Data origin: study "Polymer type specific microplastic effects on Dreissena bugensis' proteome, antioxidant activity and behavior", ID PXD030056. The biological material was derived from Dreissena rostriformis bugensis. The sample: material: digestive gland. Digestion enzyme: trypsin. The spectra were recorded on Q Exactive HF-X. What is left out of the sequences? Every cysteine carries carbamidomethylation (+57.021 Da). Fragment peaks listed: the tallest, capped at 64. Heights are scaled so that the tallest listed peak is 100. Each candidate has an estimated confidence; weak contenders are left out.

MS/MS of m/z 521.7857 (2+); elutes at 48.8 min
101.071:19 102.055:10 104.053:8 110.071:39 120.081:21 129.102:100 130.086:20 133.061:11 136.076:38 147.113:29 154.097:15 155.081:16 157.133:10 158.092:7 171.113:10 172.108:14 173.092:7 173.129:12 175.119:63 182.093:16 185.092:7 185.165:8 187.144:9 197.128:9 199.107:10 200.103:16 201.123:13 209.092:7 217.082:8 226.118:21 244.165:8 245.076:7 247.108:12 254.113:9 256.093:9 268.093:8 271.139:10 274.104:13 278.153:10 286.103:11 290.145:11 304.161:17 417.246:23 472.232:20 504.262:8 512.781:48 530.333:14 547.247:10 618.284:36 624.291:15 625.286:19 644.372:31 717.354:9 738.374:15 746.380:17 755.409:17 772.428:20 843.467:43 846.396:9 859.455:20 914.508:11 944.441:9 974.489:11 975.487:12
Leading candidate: QAAQNLIER
Estimated probability: 99%
Modified residues: none
Formula: C43H75N15O15
Calculated mass: 1041.5567 Da
Backbone bonds with an ion: 8 of 8
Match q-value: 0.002
Protein: ATP-dependent 6-phosphofructokinase (DPMN_022614, A0A9D4NMT4)
Residues: 116-124
Neutral mass: 1041.557 Da
Termini: one end was not made by the enzyme
Order not fixed by the main ion series: none
Fragment matches:
mz,ion
175.119,y1
304.161,y2
417.246,y3
530.333,y4
644.372,y5
772.428,y6
843.467,y7
914.508,y8
200.103,b2
271.139,b3
158.092,y1-NH3
755.409,y6-NH3
182.093,b2-H2O
254.113,b3-NH3
101.071,a1
172.108,a2
512.781,precursor-H2O++
102.055,imm. E